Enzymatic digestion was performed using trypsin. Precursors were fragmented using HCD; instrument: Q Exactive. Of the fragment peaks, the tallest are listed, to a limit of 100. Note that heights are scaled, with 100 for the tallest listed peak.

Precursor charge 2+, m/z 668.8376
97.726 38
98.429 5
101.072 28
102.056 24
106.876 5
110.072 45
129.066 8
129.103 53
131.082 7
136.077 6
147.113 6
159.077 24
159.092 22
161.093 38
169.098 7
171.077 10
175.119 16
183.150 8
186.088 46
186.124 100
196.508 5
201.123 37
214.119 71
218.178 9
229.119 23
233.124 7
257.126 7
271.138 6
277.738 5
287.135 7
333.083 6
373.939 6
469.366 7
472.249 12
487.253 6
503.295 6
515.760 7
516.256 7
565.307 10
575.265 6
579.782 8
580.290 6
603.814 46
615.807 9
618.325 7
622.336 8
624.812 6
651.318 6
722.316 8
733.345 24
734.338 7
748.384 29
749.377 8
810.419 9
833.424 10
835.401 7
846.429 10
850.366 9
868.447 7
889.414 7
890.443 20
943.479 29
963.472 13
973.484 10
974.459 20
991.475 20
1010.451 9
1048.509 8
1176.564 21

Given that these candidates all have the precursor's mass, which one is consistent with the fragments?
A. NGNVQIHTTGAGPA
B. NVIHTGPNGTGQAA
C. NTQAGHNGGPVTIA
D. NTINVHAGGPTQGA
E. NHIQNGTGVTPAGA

Final answer: B, NVIHTGPNGTGQAA.

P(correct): 99%
Interpreted peaks: immonium Q = 101.072, immonium H = 110.072, y(2) = 161.093, a(2) = 186.124, b(2) = 214.119, int. GQA = 257.126, y(3)-H2O = 271.138, int. TGQ = 287.135, b(10)-H2O++ = 487.253, b(11)-H2O++ = 515.760, b(11)-NH3++ = 516.256, b(5) = 565.307, b(12)-H2O++ = 579.782, b(13)-NH3++ = 615.807, b(6) = 622.336, b(8) = 833.424, b(9) = 890.443, b(10)-H2O = 973.484, b(10)-NH3 = 974.459, y(11) = 1010.451, b(11) = 1048.509, b(12) = 1176.564